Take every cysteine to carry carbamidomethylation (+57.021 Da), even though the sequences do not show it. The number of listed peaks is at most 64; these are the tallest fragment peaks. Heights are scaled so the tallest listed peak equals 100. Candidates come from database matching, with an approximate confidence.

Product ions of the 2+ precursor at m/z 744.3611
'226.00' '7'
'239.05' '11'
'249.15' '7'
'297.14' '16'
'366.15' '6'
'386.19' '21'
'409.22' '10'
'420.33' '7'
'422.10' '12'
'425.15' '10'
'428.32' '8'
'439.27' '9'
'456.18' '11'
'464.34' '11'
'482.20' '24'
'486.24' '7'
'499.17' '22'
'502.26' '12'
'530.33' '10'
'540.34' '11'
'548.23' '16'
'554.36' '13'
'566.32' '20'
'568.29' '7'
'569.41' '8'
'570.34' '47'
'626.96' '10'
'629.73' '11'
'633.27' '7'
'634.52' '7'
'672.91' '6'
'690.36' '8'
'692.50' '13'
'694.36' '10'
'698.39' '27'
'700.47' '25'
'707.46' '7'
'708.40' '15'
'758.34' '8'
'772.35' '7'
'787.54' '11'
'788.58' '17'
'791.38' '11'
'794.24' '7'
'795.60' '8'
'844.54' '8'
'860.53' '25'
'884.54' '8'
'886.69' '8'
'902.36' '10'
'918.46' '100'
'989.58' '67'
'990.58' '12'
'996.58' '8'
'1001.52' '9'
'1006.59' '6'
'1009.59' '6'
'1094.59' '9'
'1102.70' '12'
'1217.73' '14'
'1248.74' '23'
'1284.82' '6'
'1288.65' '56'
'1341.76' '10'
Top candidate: AQADLAGYESTYAK
Conf.: 99%
Also possible: none in contention
Modifications: none | Chemical formula: C65H98N16O24 | Calculated monoisotopic mass: 1486.6940 Da | Precursor error: +9.2 ppm | Intensity explained: 49% | Stretches of unproven order: A1-Q2, G7-Y8, T11-A13
Ion assignments:
- y5, 569.41
- y6, 698.39
- y8, 918.46
- y9, 989.58
- y10, 1102.70
- y11, 1217.73
- y12, 1288.65
- b4, 386.19
- b5, 499.17
- b6, 570.34
- b10, 1006.59
- b13, 1341.76
- y4-H2O, 464.34
- y7-NH3, 844.54
- y9-H2O²⁺, 486.24
- b8-H2O, 772.35
- b9-NH3, 902.36
- b5-NH3 or y4, 482.20
- y9+i, 990.58

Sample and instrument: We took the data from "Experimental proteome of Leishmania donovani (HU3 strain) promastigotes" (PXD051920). Organism: Leishmania donovani. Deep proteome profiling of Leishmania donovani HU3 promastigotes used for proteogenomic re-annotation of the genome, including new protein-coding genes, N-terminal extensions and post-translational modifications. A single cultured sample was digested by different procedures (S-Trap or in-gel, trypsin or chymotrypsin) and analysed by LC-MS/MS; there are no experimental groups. The protease used was trypsin. Mass spectrometer used: LTQ Orbitrap Velos. The fragment scans are low resolution (about ±0.5 m/z).